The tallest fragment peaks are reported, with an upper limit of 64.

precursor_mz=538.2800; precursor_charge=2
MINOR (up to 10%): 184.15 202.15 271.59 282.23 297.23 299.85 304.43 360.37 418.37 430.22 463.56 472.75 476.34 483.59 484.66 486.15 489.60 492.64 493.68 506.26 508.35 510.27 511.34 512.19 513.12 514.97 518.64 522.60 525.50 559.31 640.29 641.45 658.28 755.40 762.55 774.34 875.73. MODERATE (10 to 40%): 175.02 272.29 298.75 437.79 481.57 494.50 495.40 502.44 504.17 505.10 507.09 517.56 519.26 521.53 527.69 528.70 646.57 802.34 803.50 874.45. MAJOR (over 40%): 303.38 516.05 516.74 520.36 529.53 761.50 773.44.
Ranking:
- (+57.02)-GSIDEVDKR [fairly confident, 85%]
Molecular formula: C43H74N14O18 | Cleavages seen: 8 of 8 | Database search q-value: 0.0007 | Order not fixed by the main ion series: none
Fragment ions: 175.02 -> y1, 184.15 -> b2-18, 202.15 -> b2, 297.23 -> b3-18, 303.38 -> y2, 418.37 -> y3, 430.22 -> b4, 437.79 -> y7^2, 481.57 -> y8^2, 529.53 -> precursor-18^2, 559.31 -> b5, 640.29 -> b6-18, 646.57 -> y5, 658.28 -> b6, 755.40 -> b7-18, 761.50 -> y6, 762.55 -> y6 isotope, 773.44 -> b7, 774.34 -> b7 isotope, 874.45 -> y7

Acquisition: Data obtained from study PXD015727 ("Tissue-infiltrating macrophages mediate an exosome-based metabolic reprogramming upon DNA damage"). The sample was obtained from Mus musculus. The sample: run type: fraction series; material: bone marrow-derived macrophage conditioned medium; medium: serum-free medium; time: 24 hours culture; extract: SDS-PAGE gel slices, in-gel trypsin digest. Protease: trypsin. Data acquired on LTQ Orbitrap. Fragment masses are of low resolution, good to about 0.5 m/z.